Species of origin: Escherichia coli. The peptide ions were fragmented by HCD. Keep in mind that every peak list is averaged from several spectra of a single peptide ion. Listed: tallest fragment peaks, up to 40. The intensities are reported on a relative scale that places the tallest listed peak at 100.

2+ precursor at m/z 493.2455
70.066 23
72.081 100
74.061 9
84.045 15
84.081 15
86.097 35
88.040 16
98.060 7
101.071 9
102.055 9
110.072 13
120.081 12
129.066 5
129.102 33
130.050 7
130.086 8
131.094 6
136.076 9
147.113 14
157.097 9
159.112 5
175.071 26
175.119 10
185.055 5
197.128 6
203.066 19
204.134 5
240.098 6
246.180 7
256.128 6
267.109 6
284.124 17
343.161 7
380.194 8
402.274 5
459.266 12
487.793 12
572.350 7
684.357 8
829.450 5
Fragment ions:
72.081  imm. V
129.102  y(1)-H2O
175.071  a(2)
203.066  b(2)
284.124  b(3)-H2O
88.040  a(1)
84.081  imm. K-NH3
147.113  y(1)
157.097  internal-GV
136.076  imm. Y
130.086  y(1)-NH3
684.357  y(6)
246.180  y(2)
185.055  b(2)-H2O
402.274  y(4)
Peptide: DSVSY[Dioxidation]GVVK (0.99)
Chemical formula: C42H68N10O17 | Calculated monoisotopic mass: 984.4764 Da | Protein: Fructose-bisphosphate aldolase class 2 (fbaA, P0AB71) | Protein's organism: Escherichia coli | Stretches of unproven order: D1-S2, S4-Y5, G6-V7